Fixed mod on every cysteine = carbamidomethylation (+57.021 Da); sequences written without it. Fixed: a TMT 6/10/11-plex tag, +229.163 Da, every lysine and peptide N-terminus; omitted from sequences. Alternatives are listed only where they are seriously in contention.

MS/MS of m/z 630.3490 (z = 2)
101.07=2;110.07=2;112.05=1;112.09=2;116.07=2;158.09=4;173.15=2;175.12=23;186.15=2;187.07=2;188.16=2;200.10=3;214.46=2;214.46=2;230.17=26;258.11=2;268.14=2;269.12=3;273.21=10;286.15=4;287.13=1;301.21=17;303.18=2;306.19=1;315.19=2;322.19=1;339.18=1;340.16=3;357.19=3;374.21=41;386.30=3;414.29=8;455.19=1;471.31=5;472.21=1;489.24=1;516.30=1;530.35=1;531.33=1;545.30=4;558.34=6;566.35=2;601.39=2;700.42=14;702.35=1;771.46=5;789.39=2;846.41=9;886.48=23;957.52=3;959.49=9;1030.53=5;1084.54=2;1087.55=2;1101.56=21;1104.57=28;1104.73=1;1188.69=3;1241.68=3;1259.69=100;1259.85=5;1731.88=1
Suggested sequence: ALGSAAADAQR [secure, 99%]
Modified residues: only the fixed ones
Formula: C49[13C]4H91N16[15N]O18
Mass error: +0.2 ppm
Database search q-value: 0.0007
Protein's organism: Homo sapiens
Residues the ladder does not order: none
Peak labels:
1259.69 p
374.21 y3
230.17 tag ion
175.12 y1
886.48 b8
301.21 b1
700.42 b6
273.21 a1
846.41 y9
959.49 y10
414.29 b2
558.34 b4
471.31 b3
771.46 b7
158.09 y1-NH3
286.15 y2-NH3
957.52 b9
200.10 AQ internal
386.30 a2
357.19 y3-NH3
101.07 Imm-Q
258.11 AAD internal
112.09 Imm-R-NH3
789.39 y8
303.18 y2
187.07 AD internal
702.35 y7
489.24 y4
530.35 a4
472.21 y4-NH3
287.13 GSAA internal

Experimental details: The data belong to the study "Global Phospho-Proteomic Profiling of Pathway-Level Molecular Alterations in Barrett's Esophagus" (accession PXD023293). Species of origin: Homo sapiens. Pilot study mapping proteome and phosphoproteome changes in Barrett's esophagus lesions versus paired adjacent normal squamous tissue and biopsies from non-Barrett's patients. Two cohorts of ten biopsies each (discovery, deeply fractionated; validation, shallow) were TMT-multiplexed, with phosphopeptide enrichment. Recorded for this sample: material: esophageal biopsy; multiplexed: Barrett's esophagus, paired adjacent normal and non-Barrett's control biopsies. The proteins underwent trypsin digestion. Acquisition instrument: Q Exactive HF-X. These are deconvoluted peaks, so an ion of higher charge, the precursor included, can appear at its 1+ m/z.